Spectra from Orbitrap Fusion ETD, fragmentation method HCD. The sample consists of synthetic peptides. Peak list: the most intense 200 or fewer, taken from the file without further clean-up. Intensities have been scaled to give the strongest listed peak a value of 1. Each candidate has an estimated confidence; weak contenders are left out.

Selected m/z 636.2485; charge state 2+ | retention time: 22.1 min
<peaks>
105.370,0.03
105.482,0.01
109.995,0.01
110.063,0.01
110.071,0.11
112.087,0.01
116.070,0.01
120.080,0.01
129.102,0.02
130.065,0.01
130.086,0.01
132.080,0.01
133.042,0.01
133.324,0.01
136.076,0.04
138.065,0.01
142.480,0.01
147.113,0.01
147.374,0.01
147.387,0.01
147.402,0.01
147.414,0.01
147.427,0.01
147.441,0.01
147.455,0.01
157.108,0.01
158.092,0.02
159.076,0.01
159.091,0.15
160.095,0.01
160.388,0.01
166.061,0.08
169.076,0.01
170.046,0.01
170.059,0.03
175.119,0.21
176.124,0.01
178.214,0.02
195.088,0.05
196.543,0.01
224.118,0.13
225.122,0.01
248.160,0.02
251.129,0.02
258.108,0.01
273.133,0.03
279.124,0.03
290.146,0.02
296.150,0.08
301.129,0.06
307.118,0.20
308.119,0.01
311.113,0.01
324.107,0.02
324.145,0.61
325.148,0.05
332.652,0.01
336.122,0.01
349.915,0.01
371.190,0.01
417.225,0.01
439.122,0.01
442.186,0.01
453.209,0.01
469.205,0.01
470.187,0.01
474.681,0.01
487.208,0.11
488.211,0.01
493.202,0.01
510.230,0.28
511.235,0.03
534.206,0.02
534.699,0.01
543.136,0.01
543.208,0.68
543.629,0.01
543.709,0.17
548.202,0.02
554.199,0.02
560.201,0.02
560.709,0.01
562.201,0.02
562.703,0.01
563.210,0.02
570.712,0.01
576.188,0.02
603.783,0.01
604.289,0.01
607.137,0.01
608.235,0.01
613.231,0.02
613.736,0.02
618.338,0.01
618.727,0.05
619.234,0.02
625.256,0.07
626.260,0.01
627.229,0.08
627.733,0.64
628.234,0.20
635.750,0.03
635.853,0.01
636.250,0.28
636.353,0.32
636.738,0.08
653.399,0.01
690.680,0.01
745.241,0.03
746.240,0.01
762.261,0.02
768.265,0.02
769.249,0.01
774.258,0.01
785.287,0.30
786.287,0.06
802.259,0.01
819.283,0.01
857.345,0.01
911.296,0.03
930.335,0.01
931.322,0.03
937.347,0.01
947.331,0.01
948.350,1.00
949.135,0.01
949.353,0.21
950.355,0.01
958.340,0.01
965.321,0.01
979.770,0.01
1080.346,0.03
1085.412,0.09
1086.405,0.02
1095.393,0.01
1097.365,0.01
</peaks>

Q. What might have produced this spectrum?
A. WHYC[Carbamidomethyl]DGYDR
Confidence: 0.99

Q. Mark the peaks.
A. imm(H) at 110.071, imm(R-NH3) at 112.087, imm(C(cam)) at 133.042, imm(Y) at 136.076, y1-H2O at 157.108, y1-NH3 at 158.092, imm(W) at 159.091, imm(W) 13C at 160.095, y1 at 175.119, y1 13C at 176.124, int. HY-CO at 273.133, y2 at 290.146, a2 at 296.150, int. HY at 301.129, b2 at 324.145, b2 13C at 325.148, int. DGY at 336.122, int. YC[Carbamidomethyl]D at 439.122, y3 at 453.209, y7(2+) at 474.681, b3 at 487.208, b3 13C at 488.211, y4-NH3 at 493.202, y4 at 510.230, y4 13C at 511.235, y8-H2O(2+) at 534.206, y8-NH3(2+) at 534.699, y8(2+) at 543.208, y8(2+) 13C at 543.709, int. HYC[Carbamidomethyl]D at 576.188, y5-NH3 at 608.235, y5 at 625.256, y5 13C at 626.260, precursor-NH3(2+) at 627.733, precursor-NH3(2+) 13C at 628.234, precursor(2+) at 636.250, b5 at 762.261, y6-NH3 at 768.265, y6 at 785.287, y6 13C at 786.287, b6 at 819.283, y7-H2O at 930.335, y7-NH3 at 931.322, y7 at 948.350, y7 13C at 949.353, y7 13C2 at 950.355, y8 at 1085.412, y8 13C at 1086.405

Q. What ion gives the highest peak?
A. m/z 948.350 is identified as y7, representing the last 7 residues (YCDGYDR), charge 1+.